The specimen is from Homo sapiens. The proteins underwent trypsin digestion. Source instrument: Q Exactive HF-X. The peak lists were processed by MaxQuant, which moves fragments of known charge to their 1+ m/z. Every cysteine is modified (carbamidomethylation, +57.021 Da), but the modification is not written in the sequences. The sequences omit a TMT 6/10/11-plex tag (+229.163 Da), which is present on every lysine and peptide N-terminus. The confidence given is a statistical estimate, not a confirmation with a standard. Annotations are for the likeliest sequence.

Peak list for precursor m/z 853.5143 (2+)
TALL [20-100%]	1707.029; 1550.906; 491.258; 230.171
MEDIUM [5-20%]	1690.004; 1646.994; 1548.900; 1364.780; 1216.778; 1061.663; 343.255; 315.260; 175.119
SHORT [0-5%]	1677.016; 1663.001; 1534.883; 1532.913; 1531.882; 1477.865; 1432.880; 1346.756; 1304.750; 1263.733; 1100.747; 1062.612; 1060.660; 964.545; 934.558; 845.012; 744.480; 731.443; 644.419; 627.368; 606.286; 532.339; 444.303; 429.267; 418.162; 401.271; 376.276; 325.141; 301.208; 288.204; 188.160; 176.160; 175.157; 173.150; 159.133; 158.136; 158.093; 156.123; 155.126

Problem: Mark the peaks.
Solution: y1 +R at 175.119; y5 at 491.258; y6 +D at 606.286; y8 +VK at 1062.612; b1 +I at 343.255; b2 +T at 444.303; b4 +SI at 644.419; b6 +VK at 1100.747; y1-NH3 at 158.093; y11-NH3 at 1346.756; a1 at 315.260; tag ion at 230.171

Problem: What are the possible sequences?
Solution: ITSIVKDSSAAR
Confidence: firm, 99%

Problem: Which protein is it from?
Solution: Syntenin-1 (SDCBP, O00560), residues 218 to 229.

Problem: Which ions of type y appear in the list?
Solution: y1, y5, y6 and y8.

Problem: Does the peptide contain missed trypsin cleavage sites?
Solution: The chain stayed uncut after K6, which makes 1.

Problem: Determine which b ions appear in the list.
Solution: b1, b2, b4 and b6.